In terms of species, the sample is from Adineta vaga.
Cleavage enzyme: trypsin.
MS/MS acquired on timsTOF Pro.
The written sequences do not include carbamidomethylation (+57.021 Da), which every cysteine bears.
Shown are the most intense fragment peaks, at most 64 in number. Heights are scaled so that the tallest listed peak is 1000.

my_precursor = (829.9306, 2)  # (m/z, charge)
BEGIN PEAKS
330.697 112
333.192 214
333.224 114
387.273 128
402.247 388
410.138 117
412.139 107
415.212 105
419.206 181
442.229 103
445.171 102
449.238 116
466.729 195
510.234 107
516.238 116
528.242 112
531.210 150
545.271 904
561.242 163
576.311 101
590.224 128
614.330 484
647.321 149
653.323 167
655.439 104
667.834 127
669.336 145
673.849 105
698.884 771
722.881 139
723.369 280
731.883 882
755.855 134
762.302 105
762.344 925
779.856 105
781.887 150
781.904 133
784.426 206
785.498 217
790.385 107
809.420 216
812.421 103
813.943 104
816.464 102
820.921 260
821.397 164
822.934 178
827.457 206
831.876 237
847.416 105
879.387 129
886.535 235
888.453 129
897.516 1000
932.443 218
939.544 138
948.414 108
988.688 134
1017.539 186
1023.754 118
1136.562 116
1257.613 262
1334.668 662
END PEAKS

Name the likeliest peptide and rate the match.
{"FDREVDIGIPDAVGR": "99%"}

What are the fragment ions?
897.516 y_9; 762.344 b_6; 698.884 y_13++; 614.330 y_6; 402.247 y_4; 1257.613 b_11; 820.921 precursor-H2O++; 932.443 b_8; 784.426 y_8; 466.729 b_8++; 419.206 b_3; 647.321 b_5

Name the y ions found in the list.
y4, y6, y8, y9 and y13.

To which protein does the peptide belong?
vesicle-fusing ATPase (EDS130_LOCUS25539, A0A814WHL4, Adineta ricciae), residues 364 to 378; it is shared, with other genes numbering 18.